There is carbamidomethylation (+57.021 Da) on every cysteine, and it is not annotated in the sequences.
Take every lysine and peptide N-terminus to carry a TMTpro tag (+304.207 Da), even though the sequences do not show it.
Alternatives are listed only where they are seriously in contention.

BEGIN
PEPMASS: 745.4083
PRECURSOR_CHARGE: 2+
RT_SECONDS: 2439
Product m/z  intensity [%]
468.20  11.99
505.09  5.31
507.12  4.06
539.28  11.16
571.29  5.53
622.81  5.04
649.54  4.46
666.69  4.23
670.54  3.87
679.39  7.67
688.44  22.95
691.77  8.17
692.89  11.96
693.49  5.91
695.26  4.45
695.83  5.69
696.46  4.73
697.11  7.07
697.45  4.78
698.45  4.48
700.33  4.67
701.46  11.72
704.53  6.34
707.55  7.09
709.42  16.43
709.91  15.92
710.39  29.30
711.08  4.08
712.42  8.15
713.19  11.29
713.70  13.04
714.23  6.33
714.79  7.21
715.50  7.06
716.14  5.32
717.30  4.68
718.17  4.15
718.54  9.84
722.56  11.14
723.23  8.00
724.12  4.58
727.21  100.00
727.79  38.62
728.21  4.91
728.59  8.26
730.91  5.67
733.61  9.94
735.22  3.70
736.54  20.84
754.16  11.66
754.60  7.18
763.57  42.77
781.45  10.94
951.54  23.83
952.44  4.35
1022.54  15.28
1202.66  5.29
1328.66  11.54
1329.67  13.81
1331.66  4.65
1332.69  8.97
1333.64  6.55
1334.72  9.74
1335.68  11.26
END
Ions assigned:
mz,ion
951.54,y9
1022.54,y10 +A
468.20,b1 +Y
539.28,b2 +A
707.55,b4 +PA
679.39,a4
736.54,precursor-H2O++
952.44,y9 isotope
Likeliest peptide: YAPAHTAEVAR, 90%
PTMs: only the fixed ones; Theoretical neutral mass: 1488.8010 Da; Precursor mass error: +0.7 ppm; Intensity explained: 14%; Bond coverage: 3 of 10

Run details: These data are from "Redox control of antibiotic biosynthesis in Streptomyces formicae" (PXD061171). Species: Streptomyces formicae. Recorded for this sample: material: whole-cell biomass; medium: SFM agar; time: 5 days growth. Protease: trypsin. Acquisition details: instrument Orbitrap Eclipse, fragmentation CID. The fragment scans are low resolution (about ±0.5 m/z).